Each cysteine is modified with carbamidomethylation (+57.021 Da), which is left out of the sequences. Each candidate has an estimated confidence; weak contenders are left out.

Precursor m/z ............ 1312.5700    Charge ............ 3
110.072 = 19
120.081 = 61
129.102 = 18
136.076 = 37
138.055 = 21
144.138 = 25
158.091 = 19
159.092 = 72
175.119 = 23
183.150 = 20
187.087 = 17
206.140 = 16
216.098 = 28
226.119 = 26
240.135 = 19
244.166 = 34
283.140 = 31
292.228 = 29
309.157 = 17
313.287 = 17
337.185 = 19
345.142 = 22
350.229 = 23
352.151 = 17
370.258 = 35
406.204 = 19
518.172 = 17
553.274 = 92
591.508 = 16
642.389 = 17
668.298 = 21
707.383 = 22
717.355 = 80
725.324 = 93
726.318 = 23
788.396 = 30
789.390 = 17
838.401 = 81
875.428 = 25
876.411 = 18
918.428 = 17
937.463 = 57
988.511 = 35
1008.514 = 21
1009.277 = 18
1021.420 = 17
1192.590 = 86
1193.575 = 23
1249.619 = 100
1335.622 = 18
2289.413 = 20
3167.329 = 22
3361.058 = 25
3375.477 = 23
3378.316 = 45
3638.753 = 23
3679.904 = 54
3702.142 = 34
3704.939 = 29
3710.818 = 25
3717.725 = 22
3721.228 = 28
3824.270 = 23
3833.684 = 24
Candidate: GSWEQDFGHPVSQ[Deamidated]ESSWSQEYSFGPSAVLGDFGSSR (doubtful); alternatively GSWEQDFGHPVSQESSWSQ[Deamidated]EYSFGPSAVLGDFGSSR (doubtful); alternatively GSWEQ[Deamidated]DFGHPVSQESSWSQEYSFGPSAVLGDFGSSR (doubtful); alternatively GSWEQDFGHPVSQESSWSQEYSFGPSAVLGDFGSSR picked at isotope +1 (doubtful)
Taxon: Homo sapiens
Fragment assignments (best match): 1249.619 = y13; 725.324 = y7; 553.274 = y5; 1192.590 = y12; 838.401 = y8; 159.092 = Imm-W; 120.081 = Imm-F; 937.463 = y9; 136.076 = Imm-Y; 175.119 = y1; 345.142 = internal SQE; 668.298 = y6; 1008.514 = y10; 406.204 = y4; 110.072 = Imm-H; 158.091 = y1-NH3

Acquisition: Material from Homo sapiens was analysed. The sample: strain: primary human umbilical vein endothelial cells (HUVEC); material: cells; extract: nuclear protein fraction; treatment: untreated control; method: Q Exactive, data-dependent label-free. The digest was prepared with trypsin. Fragmentation mode: HCD.